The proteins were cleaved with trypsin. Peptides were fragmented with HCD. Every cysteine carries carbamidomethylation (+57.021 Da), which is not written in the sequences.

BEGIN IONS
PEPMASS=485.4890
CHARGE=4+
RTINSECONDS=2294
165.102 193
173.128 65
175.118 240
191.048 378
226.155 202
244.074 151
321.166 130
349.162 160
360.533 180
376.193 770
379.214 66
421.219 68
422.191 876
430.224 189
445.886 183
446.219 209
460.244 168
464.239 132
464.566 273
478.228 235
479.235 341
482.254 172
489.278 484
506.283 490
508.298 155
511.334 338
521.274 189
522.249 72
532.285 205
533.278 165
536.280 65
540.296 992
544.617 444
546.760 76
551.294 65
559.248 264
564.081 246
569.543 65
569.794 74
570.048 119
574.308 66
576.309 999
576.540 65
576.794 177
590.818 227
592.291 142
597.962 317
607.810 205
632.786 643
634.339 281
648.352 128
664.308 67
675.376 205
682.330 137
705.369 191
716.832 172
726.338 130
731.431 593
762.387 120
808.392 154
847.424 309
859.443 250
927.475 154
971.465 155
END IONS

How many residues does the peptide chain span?
Peptide length = 17 residues.

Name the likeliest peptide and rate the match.
FCHRPSGLHGDVSLSNR (firm, 99%)

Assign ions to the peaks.
  175.12 y1
  376.19 y3
  489.28 y4
  576.31 y5
  675.38 y6
  847.42 y8
  544.62 y15³⁺
  597.96 y16³⁺
  478.23 b8²⁺
  546.76 b9²⁺
  632.79 b11²⁺
  422.19 b11³⁺
  716.83 b13-H2O²⁺

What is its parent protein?
Speckle targeted PIP5K1A-regulated poly(A) polymerase (TUT1, Q9H6E5), residues 371 to 387.

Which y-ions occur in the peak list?
y1, y3, y4, y5, y6, y8, y15 and y16.

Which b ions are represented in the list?
b8, b9 and b11.